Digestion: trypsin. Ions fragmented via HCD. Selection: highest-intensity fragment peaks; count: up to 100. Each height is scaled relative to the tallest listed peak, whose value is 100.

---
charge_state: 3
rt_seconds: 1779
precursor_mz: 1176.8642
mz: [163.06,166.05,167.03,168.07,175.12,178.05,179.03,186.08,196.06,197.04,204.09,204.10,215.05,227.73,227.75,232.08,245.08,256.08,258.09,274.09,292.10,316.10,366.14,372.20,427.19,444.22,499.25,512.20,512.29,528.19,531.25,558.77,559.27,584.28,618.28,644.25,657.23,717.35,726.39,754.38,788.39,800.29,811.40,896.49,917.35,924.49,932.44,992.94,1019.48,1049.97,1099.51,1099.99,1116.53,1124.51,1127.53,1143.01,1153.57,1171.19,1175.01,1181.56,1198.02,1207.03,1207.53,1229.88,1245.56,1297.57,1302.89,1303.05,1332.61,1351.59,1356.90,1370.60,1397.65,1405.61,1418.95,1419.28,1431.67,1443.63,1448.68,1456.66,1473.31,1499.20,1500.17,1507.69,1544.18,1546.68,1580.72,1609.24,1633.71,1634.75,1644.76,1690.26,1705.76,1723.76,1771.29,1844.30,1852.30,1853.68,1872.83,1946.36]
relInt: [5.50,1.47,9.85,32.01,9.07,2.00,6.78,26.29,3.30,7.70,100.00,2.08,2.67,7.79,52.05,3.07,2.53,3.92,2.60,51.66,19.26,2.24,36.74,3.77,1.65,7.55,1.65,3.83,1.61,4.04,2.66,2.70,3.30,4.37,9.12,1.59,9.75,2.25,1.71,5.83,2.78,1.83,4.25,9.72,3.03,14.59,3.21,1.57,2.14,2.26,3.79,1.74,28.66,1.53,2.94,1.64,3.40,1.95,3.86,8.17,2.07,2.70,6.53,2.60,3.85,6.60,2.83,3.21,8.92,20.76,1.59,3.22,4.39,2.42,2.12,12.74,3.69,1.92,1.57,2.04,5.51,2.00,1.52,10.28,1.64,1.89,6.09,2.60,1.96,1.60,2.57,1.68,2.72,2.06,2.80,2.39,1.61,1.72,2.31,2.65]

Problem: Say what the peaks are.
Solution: y1 (175.12), y4 (444.22), y5 (531.25), y6 (618.28), y7 (717.35), y8 (788.39), y10 (932.44), y11 (1019.48), y12 (1116.53), y12++ (558.77), y13 (1245.56), y14 (1332.61), y15 (1431.67), y16 (1546.68), y17 (1633.71), y27++ (1303.05), b4 (372.20), b6 (584.28), b8 (754.38), b9 (811.40), b10 (924.49), b12 (1181.56), b18 (1723.76), b25++ (1207.03), y4-NH3 (427.19), y12-NH3 (1099.51), b18-H2O (1705.76), b25-H2O++ (1198.02), a8 (726.39), a10 (896.49), a12 (1153.57), prec-NH3+++ (1171.19), PSGSAV internal (499.25), y12++ isotope (559.27), b25++ isotope (1207.53)

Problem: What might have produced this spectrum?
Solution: SAGRPDAVGLPC[+57.0215]PGGSEDTASDVSEPSGSAVSSPGDR (prob. 0.99)

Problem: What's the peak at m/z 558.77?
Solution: m/z 558.77 represents y12++, namely the last 12 residues (PSGSAVSSPGDR), charge 2+.